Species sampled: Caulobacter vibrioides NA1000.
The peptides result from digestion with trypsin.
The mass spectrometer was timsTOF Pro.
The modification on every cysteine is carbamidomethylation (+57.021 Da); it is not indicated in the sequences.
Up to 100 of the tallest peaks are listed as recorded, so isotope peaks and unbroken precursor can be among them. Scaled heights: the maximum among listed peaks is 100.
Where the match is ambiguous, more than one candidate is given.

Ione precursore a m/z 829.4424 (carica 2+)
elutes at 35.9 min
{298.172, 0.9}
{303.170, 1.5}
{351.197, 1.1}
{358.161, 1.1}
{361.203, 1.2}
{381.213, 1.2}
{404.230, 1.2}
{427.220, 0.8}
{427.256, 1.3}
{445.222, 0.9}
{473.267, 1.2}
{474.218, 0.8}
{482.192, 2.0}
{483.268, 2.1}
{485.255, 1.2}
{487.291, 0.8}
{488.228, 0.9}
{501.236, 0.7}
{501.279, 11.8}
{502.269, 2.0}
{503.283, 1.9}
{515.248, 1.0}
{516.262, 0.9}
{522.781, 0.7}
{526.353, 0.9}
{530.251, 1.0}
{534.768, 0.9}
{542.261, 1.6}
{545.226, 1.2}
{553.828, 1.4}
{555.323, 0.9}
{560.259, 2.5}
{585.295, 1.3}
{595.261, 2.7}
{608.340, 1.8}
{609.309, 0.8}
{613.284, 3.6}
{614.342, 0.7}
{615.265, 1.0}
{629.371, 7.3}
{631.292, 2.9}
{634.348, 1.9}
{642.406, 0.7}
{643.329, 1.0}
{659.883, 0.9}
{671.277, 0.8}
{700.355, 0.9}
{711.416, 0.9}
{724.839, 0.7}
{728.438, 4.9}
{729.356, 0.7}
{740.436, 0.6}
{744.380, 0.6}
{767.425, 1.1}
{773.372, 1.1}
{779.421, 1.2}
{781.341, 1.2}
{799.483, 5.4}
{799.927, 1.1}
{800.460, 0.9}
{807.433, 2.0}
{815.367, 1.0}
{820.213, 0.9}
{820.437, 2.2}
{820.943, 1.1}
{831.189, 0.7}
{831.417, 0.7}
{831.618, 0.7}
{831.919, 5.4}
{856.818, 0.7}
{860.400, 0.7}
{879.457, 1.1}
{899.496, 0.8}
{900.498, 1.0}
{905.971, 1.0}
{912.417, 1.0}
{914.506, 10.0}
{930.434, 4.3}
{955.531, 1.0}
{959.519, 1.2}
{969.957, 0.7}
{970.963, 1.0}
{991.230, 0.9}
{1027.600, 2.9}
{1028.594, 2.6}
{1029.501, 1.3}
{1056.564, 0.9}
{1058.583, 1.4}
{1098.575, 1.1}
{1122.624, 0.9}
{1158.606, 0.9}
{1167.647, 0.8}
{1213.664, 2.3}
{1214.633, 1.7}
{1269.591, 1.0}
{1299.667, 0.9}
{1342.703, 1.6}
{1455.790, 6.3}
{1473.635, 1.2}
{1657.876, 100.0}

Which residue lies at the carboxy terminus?
Arginine, R.

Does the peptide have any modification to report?
No, none to report.

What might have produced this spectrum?
TTIEDALDAVKPTQR
How sure: very high, 99%

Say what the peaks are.
298.17 = b3-H2O | 358.16 = internal IED | 404.23 = y3 | 427.22 = b4-H2O | 445.22 = b4 | 483.27 = y4-H2O | 501.28 = y4 | 560.26 = b5 | 613.28 = b6-H2O | 629.37 = y5 | 631.29 = b6 | 711.42 = y6-NH3 | 728.44 = y6 | 744.38 = b7 | 799.48 = y7 | 820.44 = p-H2O 2+ | 820.94 = p-H2O 2+ isotope | 912.42 = b9-H2O | 914.51 = y8 | 930.43 = b9 | 1027.60 = y9 | 1028.59 = y9 isotope | 1029.50 = b10 | 1213.66 = y11 | 1342.70 = y12 | 1455.79 = y13 | 1657.88 = p

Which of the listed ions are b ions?
b4, b5, b6, b7, b9 and b10.